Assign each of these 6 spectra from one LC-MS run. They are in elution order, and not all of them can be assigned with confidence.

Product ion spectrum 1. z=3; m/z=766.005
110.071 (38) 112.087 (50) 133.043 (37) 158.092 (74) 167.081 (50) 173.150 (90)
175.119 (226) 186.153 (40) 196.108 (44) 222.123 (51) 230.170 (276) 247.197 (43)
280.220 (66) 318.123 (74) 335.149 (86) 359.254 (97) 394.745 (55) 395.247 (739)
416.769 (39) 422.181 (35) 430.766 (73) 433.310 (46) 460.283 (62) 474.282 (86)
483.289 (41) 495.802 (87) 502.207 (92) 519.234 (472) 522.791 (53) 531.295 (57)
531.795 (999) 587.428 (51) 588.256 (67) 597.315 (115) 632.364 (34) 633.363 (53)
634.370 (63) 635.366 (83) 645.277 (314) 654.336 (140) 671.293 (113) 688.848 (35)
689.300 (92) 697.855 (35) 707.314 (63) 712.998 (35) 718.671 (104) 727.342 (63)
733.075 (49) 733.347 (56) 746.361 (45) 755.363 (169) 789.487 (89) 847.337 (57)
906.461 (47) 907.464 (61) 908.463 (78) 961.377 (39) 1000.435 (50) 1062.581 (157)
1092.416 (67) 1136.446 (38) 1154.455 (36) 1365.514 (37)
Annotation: y1 175.119, y2 335.149, y3 422.181, y4 519.234, b1 587.428, b3 789.487, b3++ 395.247, b4++ 430.766, b5++ 474.282, b6 1062.581, b6++ 531.795, b7++ 597.315, b8++ 654.336, b9++ 697.855, b10++ 755.363, y1-NH3 158.092, y2-NH3 318.123, y4-NH3 502.207, y5-H3PO4 588.256, y6-H3PO4 689.300, y10-H3PO4 1136.446, b6-H2O++ 522.791, b9-H2O++ 688.848, b10-H2O++ 746.361, parent-H3PO4+++ 733.347, immonium R-NH3 112.087, immonium C(cam) 133.043, intact tag 230.170
Proposed sequence: [+229.1629]-K[+229.1629]SDASDMNSDTS[+79.9663]PSC[+57.0215]R (medium); alternatively [+229.1629]-K[+229.1629]SDASDMNS[+79.9663]DTSPSC[+57.0215]R (very low)

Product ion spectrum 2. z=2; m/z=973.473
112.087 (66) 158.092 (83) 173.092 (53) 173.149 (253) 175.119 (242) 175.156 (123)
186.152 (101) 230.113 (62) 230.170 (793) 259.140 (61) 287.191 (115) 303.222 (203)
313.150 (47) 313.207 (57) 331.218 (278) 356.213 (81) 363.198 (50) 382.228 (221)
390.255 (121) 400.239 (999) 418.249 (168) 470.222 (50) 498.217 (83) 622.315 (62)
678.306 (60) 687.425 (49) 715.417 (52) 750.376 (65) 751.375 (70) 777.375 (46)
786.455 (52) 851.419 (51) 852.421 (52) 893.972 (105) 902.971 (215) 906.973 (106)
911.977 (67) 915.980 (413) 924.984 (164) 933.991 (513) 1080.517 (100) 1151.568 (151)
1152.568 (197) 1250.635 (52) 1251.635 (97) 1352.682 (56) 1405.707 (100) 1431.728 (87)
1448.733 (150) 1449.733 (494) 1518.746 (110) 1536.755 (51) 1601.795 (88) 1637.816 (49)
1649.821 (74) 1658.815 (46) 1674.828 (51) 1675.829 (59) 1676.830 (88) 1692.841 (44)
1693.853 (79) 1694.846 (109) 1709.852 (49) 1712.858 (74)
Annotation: y1 175.119, y3 363.198, y6 622.315, y8 750.376, y9 851.419, y11 1080.517, y12 1151.568, y13 1250.635, y15 1448.733, b1 331.218, b2 498.217, y1-NH3 158.092, y2-NH3 259.140, b2-H3PO4 400.239, b4-H2O 678.306, b5-H2O 777.375, a1 303.222, a2 470.222, internal TGA 230.113, immonium R-NH3 112.087, intact tag 230.170, y9 isotope 852.421, y12 isotope 1152.568
Proposed sequence: [+229.1629]-TS[+79.9663]PTVATQTGASATSTR (high)

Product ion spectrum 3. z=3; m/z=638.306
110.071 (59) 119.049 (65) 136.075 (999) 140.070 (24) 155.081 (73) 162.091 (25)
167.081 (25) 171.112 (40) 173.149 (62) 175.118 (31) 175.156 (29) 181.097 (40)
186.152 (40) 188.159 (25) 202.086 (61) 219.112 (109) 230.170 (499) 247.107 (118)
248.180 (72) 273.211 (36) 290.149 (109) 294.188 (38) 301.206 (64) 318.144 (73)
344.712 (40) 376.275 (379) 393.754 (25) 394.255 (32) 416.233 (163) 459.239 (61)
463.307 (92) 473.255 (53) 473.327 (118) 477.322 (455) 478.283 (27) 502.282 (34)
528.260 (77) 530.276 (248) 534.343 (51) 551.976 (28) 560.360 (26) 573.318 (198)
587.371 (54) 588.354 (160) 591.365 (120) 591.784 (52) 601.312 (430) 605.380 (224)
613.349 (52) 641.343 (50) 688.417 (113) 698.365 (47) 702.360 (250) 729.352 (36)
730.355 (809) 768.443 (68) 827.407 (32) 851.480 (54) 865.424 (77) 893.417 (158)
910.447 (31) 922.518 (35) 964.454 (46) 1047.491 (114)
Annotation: y1 376.275, y2 477.322, y3 605.380, y4 768.443, b1 301.206, b2 416.233, b3 473.255, b4 530.276, b5 601.312, b6 730.355, b7 893.417, b8 964.454, y3-H2O 587.371, y3-NH3 588.354, y3-H2O++ 294.188, y5-H3PO4 851.480, y6-H3PO4 922.518, b9-H3PO4 1047.491, a1 273.211, a4 502.282, a5 573.318, a6 702.360, a7 865.424, immonium Y 136.075, intact tag 230.170
Proposed sequence: [+229.1629]-ADGGAEYAT[+79.9663]YQTK[+229.1629] (high)

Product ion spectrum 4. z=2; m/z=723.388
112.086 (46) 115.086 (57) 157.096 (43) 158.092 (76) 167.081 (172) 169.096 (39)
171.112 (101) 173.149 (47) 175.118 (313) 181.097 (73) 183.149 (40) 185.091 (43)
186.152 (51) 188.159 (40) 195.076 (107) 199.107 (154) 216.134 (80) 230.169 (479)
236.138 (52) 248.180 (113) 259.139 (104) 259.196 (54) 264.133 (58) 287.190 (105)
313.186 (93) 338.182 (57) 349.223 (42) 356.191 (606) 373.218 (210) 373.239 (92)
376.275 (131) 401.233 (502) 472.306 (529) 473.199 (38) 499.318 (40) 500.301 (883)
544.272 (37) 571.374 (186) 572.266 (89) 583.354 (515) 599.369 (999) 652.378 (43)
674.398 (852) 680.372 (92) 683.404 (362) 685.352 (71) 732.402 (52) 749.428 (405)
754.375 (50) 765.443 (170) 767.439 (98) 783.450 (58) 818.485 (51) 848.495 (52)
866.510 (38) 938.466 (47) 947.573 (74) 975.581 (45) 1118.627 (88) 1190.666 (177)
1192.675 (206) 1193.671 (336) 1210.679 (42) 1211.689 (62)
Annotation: y1 175.118, y3 373.218, y5 583.354, b1 287.190, b2 401.233, b3 500.301, b4 599.369, y1-NH3 158.092, y2-NH3 259.139, y3-NH3 356.191, y6-H3PO4 652.378, y7-H3PO4 749.428, y8-H3PO4 848.495, b6-H3PO4 765.443, b8-H3PO4 975.581, a1 259.196, a2 373.239, a3 472.306, a4 571.374, parent-H3PO4++ 674.398, internal PT-CO 171.112, internal PT-H2O 181.097, internal PT 199.107, internal NVV 313.186, immonium R-NH3 112.086, intact tag 230.169
Proposed sequence: [+229.1629]-GNVVPS[+79.9663]PLPTR (high)

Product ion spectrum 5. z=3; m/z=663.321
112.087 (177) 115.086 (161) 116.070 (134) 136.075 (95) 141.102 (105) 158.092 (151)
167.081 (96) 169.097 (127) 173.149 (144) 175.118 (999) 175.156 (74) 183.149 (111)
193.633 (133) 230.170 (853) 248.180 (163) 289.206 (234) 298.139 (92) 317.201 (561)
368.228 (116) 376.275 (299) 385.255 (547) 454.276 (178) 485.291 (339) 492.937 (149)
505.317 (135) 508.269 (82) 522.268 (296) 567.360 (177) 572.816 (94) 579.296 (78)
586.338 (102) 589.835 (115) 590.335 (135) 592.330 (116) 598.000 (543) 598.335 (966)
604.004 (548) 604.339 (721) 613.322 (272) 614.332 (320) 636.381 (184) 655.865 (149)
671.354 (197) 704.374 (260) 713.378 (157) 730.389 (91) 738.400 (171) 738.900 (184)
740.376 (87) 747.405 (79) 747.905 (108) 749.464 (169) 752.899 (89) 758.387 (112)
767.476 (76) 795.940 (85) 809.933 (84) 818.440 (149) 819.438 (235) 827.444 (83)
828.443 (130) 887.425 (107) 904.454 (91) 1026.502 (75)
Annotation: y1 175.118, y3 385.255, b1 317.201, b3 485.291, b4 614.332, b5 671.354, b6 758.387, b7 887.425, b8++ 522.268, y1-NH3 158.092, y3-NH3 368.228, y4-H3PO4 454.276, y5-H3PO4 567.360, b6-H2O 740.376, b8-NH3 1026.502, b10-H3PO4++ 613.322, a1 289.206, a4 586.338, a6 730.389, internal PAE 298.139, immonium R-NH3 112.087, intact tag 230.170
Proposed sequence: [+229.1629]-SPAEGSERLS[+79.9663]LS[+79.9663]PLR (high)

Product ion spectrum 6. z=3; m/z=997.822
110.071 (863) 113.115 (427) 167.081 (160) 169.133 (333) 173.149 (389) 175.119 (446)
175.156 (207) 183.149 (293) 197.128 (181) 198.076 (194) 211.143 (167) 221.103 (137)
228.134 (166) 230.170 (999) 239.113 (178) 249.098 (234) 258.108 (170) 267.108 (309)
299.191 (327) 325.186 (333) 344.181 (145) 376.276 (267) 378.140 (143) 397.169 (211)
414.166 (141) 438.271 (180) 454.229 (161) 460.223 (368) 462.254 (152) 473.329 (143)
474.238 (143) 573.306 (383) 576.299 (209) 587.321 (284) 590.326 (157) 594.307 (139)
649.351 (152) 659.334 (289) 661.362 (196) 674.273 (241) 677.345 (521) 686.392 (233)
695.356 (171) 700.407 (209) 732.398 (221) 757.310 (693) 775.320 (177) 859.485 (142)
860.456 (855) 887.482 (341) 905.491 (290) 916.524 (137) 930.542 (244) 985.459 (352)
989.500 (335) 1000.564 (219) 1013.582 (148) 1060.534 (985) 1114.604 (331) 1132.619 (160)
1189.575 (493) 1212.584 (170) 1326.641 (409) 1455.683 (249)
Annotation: y1 175.119, y6 590.326, y7 661.362, y8 732.398, y10 860.456, y11 989.500, y12 1060.534, y13 1189.575, y14 1326.641, y15 1455.683, b1 397.169, b3 674.273, b4 775.320, b6 985.459, b8 1212.584, b2-H3PO4 462.254, b3-H3PO4 576.299, b4-H3PO4 677.345, b4-H2O 757.310, b6-H3PO4 887.482, b7-H3PO4 1000.564, b8-H3PO4 1114.604, internal PV-CO 169.133, internal PL-CO 183.149, internal PV 197.128, internal PL 211.143, internal LN 228.134, internal EH-CO 239.113, internal EH-H2O 249.098, internal QE 258.108, internal EH 267.108, internal LNP 325.186, internal PLLN 438.271, internal PVQE 454.229, immonium H 110.071, intact tag 230.170
Proposed sequence: [+229.1629]-S[+79.9663]YNTPLLNPVQEHEAEGAAAGGTSIR (high)

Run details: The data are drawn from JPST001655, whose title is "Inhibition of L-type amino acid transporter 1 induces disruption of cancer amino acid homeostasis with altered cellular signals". Organism(s): Homo sapiens. Sample details: material: biliary tract cancer cells; strain: KKU-100; time: 15 min; extract: Fe(III)-IMAC phosphopeptide enrichment. Protease used: trypsin. Instrument: Q Exactive.